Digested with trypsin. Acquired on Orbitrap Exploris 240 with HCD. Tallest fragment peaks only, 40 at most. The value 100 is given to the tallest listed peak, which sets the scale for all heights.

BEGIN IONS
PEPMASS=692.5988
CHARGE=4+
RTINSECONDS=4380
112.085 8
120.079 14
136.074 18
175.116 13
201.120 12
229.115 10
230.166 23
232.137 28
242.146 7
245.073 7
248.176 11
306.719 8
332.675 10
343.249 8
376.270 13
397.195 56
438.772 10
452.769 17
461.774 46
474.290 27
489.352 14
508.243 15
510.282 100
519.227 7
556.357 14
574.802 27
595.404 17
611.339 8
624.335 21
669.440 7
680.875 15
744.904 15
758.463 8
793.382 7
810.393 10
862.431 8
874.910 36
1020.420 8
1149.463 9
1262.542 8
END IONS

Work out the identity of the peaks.
175.116,y1 +R
232.137,y2 +G
508.243,y4 +FE
332.675,y5 2+ +R
793.382,y6 +E
397.195,y6 2+
519.227,y8 2+ +ED
810.393,y13 2+
874.910,y14 2+ +E
343.249,b1 +[+229.1629]-I
306.719,b3 2+ +LR
452.769,b5 2+ +YE
510.282,b6 2+ +N[+0.9840]
574.802,b7 2+ +E
624.335,b8 2+ +V
680.875,b9 2+ +L
744.904,b10 2+ +Q
1020.420,y8-NH3
1149.463,y9-NH3
1262.542,y10-NH3
595.404,b3-NH3
758.463,b4-NH3
201.120,int(EV-CO)
229.115,int(EV)
242.146,int(LQ)
245.073,int(EN[+0.9840])
112.085,immonium R-NH3
120.079,immonium F
136.074,immonium Y
230.166,cleaved tag

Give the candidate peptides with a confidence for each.
[+229.1629]-ILRYEN[+0.9840]EVLQLEEDERFEGR
Est. probability: 99%
Alternative assignments: none

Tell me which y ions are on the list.
y1, y2, y4, y5, y6, y8, y13 and y14.

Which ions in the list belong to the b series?
b1, b3, b5, b6, b7, b8, b9 and b10.

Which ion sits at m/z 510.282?
You are looking at b6 2+ at m/z 510.282, which corresponds to the first 6 residues (ILRYEN), charge 2+.

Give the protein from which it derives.
Sodium channel regulatory subunit beta-1 (Scn1b, P97952), residues 70 to 89.